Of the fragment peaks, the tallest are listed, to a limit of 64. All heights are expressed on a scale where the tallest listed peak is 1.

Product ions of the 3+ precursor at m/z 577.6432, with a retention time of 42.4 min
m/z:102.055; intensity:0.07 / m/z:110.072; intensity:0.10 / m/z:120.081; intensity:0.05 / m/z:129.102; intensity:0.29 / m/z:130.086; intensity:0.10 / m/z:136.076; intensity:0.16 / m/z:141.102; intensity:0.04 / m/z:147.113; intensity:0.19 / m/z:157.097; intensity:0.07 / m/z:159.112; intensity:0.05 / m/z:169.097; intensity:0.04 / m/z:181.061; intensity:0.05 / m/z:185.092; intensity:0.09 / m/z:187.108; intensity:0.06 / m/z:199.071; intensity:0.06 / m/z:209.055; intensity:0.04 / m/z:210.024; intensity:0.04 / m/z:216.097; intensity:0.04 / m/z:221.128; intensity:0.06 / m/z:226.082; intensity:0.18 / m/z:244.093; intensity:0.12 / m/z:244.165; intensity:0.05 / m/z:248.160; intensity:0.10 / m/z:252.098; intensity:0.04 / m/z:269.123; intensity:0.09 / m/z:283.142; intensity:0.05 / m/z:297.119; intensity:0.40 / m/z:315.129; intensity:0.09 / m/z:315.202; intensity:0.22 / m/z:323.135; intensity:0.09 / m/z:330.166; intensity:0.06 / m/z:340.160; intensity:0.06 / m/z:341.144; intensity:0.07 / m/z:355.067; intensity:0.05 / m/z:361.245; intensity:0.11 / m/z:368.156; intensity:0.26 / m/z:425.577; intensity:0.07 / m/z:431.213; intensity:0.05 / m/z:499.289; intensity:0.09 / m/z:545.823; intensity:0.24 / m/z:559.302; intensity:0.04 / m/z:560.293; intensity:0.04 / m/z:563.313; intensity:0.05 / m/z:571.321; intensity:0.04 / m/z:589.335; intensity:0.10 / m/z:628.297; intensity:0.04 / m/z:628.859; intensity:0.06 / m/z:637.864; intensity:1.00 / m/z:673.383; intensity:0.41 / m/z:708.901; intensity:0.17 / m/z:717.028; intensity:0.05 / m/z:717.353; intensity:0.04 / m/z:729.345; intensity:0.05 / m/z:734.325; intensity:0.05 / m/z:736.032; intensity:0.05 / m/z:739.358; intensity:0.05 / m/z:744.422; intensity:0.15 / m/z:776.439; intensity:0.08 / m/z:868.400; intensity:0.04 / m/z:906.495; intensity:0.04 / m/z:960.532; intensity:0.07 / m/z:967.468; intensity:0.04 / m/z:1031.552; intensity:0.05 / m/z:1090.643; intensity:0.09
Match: ENAAAPSPVRAPAPSPAK (99%)
Mods: none | Elemental formula: C75H123N23O24 | Calculated mass: 1729.9111 Da | Explained intensity: 66% | From protein: Paralemmin-1 (PALM, O75781) | Location: 110-127 | Observed mass: 1729.908 Da | Order taken from the database: E1-N2, P8-A13, P14-S15, P16-A17
Matched peaks: 637.864 (y13(2+)); 673.383 (y14(2+)); 297.119 (b3-H2O); 129.102 (y1-H2O); 368.156 (b4-H2O); 545.823 (y11(2+)); 315.202 (y3); 147.113 (y1); 226.082 (b2-H2O); 708.901 (y15(2+)); 744.422 (y16(2+)); 244.093 (b2); 130.086 (y1-NH3); 589.335 (y12(2+)); 1090.643 (y11); 499.289 (y5); 315.129 (b3); 185.092 (int. PS); 102.055 (a1); 157.097 (int. PS-CO); 628.859 (y13-H2O(2+)); 141.102 (int. AP-CO); 216.097 (a2); 169.097 (int. AP)

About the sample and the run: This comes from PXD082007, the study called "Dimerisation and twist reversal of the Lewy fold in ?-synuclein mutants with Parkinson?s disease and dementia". The sample comes from Homo sapiens. The sample: material: brain; extract: sarkosyl-insoluble fraction; clinical group: Parkinson's disease; method: label-free LC-MS/MS, Q Exactive Plus. Digestion was done with trypsin. For these spectra the fragmentation method was HCD.